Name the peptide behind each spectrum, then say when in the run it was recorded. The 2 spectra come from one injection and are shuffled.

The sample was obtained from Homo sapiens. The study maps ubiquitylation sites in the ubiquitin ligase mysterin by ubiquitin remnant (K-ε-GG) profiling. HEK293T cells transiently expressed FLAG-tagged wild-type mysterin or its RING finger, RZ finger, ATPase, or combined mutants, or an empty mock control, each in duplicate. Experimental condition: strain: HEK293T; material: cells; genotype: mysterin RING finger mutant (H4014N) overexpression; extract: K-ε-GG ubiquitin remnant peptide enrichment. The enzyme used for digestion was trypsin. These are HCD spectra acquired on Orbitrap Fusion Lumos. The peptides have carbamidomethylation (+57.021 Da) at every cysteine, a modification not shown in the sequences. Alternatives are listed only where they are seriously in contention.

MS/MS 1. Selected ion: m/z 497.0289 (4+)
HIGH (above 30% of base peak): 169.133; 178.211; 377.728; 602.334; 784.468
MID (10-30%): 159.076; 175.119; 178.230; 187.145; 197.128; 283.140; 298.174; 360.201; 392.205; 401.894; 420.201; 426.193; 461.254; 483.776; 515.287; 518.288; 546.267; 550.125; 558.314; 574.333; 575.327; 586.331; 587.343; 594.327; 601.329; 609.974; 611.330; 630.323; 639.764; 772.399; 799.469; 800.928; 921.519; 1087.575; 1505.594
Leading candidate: PVTEK(+114.04)LPANHPLLTGQR 99%
Ions assigned: 784.468 = y7, 602.334 = y11²⁺, 169.133 = a2, 197.128 = b2, 175.119 = y1, 420.201 = int PANH, 574.333 = y5, 461.254 = y4, 283.140 = int PAN, 518.288 = y9²⁺, 401.894 = y11³⁺, 921.519 = y8, 601.329 = b10²⁺, 159.076 = int TG, 360.201 = y3, 298.174 = b3
Retention time: 52.1 min

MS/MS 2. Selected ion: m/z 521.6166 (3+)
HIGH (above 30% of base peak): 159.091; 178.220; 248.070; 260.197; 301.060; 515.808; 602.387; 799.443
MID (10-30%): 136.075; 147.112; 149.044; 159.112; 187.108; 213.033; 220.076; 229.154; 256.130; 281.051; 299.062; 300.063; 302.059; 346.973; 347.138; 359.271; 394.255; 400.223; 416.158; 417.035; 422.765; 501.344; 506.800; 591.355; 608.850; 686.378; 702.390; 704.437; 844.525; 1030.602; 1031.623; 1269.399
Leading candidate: SCVSVWK(+114.04)TAAVLK 99%
Ions assigned: 602.387 = y6, 248.070 = b2, 515.808 = y8²⁺, 260.197 = y2, 159.091 = Imm-W, 1030.602 = y8, 844.525 = y7, 147.112 = y1, 416.158 = b4-H2O, 187.108 = int VS, 501.344 = y5, 347.138 = b3, 422.765 = y7²⁺, 506.800 = y8-H2O²⁺, 220.076 = a2, 608.850 = y10²⁺, 159.112 = int VS-CO, 359.271 = y3
Retention time: 63.7 min